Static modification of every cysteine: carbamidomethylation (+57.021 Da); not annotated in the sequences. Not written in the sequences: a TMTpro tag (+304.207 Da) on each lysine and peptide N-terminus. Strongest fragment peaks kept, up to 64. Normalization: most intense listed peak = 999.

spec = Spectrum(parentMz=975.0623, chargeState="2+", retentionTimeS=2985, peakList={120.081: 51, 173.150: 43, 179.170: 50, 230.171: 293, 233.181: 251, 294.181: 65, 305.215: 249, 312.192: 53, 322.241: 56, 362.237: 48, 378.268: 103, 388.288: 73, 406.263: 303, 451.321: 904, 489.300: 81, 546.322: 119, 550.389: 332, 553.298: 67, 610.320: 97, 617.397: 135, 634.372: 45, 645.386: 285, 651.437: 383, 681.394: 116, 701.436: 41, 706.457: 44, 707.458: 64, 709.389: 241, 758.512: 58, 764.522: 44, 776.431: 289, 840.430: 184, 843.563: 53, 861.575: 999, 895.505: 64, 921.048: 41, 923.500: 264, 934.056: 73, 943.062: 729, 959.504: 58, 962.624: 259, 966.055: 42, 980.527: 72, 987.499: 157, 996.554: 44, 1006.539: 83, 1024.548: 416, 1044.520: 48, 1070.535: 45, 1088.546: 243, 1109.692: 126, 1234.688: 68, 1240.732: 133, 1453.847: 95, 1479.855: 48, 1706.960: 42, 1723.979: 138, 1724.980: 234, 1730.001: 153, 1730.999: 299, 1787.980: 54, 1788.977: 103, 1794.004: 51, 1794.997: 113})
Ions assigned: 451.321 [y_1] | 550.389 [y_2] | 651.437 [y_3] | 764.522 [y_4] | 861.575 [y_5] | 962.624 [y_6] | 1109.692 [y_7] | 1240.732 [y_8] | 406.263 [b_1] | 553.298 [b_2] | 610.320 [b_3] | 709.389 [b_4] | 840.430 [b_5] | 987.499 [b_6] | 1088.546 [b_7] | 843.563 [y_5-H2O] | 1479.855 [y_11-CH4SO] | 489.300 [b_2-CH4SO] | 546.322 [b_3-CH4SO] | 645.386 [b_4-CH4SO] | 776.431 [b_5-CH4SO] | 923.500 [b_6-CH4SO] | 1024.548 [b_7-CH4SO] | 1070.535 [b_7-H2O] | 1234.688 [b_9-CH4SO] | 378.268 [a_1] | 681.394 [a_4] | 959.504 [a_6] | 943.062 [precursor-CH4SO++] | 966.055 [precursor-H2O++] | 294.181 [internal-TPL-H2O] | 312.192 [internal-TPL] | 120.081 [imm F] | 305.215 [whole tag]
Proposed peptides:
1. TM[Oxidation]GVMFTPLTVK	secure, 99%
Error: +4.0 ppm
Bonds covered: 11 of 11
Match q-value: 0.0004
Protein: Eukaryotic translation initiation factor 3 subunit F (EIF3F, O00303)
Precursor neutral mass: 1948.110 Da

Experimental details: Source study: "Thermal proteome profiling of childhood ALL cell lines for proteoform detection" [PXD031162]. The biological material was derived from Homo sapiens. Experimental condition: material: cells; health: childhood B cell precursor acute lymphoblastic leukemia; extract: soluble protein after heat treatment; fraction: 56. Proteolytic enzyme: trypsin. Measured on Q Exactive HF (HCD).